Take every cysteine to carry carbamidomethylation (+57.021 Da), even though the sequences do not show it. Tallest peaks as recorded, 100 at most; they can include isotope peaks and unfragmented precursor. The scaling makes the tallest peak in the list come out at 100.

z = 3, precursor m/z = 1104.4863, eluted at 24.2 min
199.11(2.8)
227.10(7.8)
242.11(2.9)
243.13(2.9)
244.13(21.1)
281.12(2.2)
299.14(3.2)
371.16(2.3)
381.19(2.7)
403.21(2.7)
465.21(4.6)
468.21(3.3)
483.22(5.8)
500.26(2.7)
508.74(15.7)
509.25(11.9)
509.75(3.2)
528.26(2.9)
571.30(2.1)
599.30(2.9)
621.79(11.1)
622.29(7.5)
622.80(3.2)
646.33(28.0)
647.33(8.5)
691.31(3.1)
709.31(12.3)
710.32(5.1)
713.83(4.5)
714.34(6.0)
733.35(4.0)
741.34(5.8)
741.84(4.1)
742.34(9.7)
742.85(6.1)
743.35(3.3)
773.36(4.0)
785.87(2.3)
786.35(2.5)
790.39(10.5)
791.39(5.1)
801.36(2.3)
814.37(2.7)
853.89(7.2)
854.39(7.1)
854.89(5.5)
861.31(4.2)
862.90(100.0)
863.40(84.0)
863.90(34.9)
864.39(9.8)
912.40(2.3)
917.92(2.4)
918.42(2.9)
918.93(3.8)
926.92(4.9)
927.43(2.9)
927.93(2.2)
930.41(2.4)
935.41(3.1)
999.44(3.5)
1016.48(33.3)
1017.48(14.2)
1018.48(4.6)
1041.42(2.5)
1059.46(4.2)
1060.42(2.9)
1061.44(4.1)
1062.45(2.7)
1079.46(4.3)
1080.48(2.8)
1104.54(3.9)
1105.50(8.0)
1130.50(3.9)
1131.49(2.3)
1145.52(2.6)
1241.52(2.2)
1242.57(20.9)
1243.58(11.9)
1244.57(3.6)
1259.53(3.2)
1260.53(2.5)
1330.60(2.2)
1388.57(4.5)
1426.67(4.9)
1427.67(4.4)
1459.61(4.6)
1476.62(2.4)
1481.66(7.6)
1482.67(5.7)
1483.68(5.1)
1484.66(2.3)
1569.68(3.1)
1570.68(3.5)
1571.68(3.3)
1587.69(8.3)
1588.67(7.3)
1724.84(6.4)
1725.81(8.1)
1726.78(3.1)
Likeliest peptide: LEEGVASDEEAEEAQPGSGPSPEPEGSPPAHPQ, probability 99%
Mods: none
Elemental formula: C138H207N37O58
Precursor mass error: -0.5 ppm
Backbone bonds with an ion: 23 of 32
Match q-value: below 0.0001
From protein: Myosin-14 (MYH14, Q7Z406)
Protein's organism: Homo sapiens
Neutral mass: 3310.437 Da
Order not shown by the fragments: L1-E2, E3-V5, S7-D8, P20-S21, P24-E25, P28-A30, P32-Q33
Peak identities: y2 = 244.13, y3 = 381.19, y6 = 646.33, y7 = 733.35, y8 = 790.39, y10 = 1016.48, y10++ = 508.74, y11 = 1145.52, y12 = 1242.57, y12++ = 621.79, y14 = 1426.67, y14++ = 713.83, y15++ = 742.34, y16++ = 785.87, y17++ = 814.37, y18++ = 862.90, y19++ = 926.92, b2 = 243.13, b5 = 528.26, b6 = 599.30, b8 = 801.36, b9 = 930.41, b10 = 1059.46, b11 = 1130.50, b12 = 1259.53, b13 = 1388.57, b14 = 1459.61, b15 = 1587.69, y2-NH3 = 227.10, y8-NH3 = 773.36, y10-NH3 = 999.44, y18-H2O++ = 853.89, y19-H2O++ = 917.92, b9-H2O = 912.40, b10-H2O = 1041.42, b12-H2O = 1241.52, b15-H2O = 1569.68, a6 = 571.30, int(PGS) = 242.11, int(PGSG) = 299.14, int(PEGS) = 371.16, int(PPAH) = 403.21, int(PEGSP) = 468.21, int(PGSGPS) = 483.22, int(PPAHP) = 500.26, y10++ iso1 = 509.25, y10++ iso2 = 509.75, y12++ iso1 = 622.29, y12++ iso2 = 622.80, y6 iso1 = 647.33, y14++ iso1 = 714.34, y15++ iso1 = 742.85, y15++ iso2 = 743.35, y8 iso1 = 791.39, y18-H2O++ iso1 = 854.39, y18-H2O++ iso2 = 854.89, y18++ iso1 = 863.40, y18++ iso2 = 863.90, y18++ iso3 = 864.39, y19-H2O++ iso1 = 918.42, y19-H2O++ iso2 = 918.93, y19++ iso1 = 927.43, y19++ iso2 = 927.93, y10 iso1 = 1017.48, y10 iso2 = 1018.48, b11 iso1 = 1131.49, y12 iso1 = 1243.58, y12 iso2 = 1244.57, b12 iso1 = 1260.53, y14 iso1 = 1427.67, b15-H2O iso1 = 1570.68, b15-H2O iso2 = 1571.68

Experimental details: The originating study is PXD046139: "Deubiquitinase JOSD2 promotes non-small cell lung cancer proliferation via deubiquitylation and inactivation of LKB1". Sample source (organism): Homo sapiens. Sample details: material: cell lysate affinity pull-down. Proteolysis was carried out with trypsin. Acquisition details: instrument Q Exactive Plus, fragmentation HCD.